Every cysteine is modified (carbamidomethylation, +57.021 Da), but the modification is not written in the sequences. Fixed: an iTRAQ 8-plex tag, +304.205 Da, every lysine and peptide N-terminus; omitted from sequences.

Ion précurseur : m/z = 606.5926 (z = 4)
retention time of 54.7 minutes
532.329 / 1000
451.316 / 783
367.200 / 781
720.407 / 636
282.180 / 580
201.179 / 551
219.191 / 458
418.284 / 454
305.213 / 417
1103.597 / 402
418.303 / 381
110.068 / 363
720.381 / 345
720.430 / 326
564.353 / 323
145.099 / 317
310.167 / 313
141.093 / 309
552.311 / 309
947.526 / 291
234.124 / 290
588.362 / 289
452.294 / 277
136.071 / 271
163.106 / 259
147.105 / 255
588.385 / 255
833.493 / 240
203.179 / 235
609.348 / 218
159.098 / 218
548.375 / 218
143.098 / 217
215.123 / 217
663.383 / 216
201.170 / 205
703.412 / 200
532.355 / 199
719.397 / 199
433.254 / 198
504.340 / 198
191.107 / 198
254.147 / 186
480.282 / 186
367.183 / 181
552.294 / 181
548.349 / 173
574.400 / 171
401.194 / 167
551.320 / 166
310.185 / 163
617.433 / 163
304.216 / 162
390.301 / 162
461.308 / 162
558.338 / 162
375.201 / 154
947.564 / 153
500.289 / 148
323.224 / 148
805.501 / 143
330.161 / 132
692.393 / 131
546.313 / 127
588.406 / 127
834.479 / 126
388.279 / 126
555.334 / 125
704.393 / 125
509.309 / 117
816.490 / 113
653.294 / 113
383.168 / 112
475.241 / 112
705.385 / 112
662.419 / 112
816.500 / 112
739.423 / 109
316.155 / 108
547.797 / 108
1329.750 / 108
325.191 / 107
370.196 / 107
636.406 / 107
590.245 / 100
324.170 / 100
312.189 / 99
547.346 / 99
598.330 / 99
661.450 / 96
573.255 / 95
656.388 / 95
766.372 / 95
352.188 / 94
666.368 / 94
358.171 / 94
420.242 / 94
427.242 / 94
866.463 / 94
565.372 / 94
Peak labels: whole tag = 305.213; a1 = 390.301; b1 = 418.303; y1 = 451.316; a2 = 504.340; y7 2+ = 552.311; y2 = 588.385; y9-H2O 2+ = 656.388; b3 = 663.383; y3 = 703.412; b4 = 720.407; a5 = 805.501; y4 = 816.490; b5 = 833.493; b6 = 947.526; y7 = 1103.597; y9 = 1329.750
Suggested sequence: LNMGLNFILSAELDHK
Estimated confidence: 99%
Alternatives: none in contention
Molecular formula: C95[13C]14H179N27[15N]2O30S
Matched intensity: 23%
Cleavages seen: 11 of 15
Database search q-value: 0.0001
Measured neutral mass: 2422.341 Da

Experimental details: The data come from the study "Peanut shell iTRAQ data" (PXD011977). Species of origin: Arachis hypogaea. Sample conditions: run type: fraction series; material: shell; extract: high-pH reversed-phase peptide fraction; itraq channels: mixed treatment conditions. Enzyme used for proteolysis: trypsin. Instrument for these spectra: TripleTOF 5600.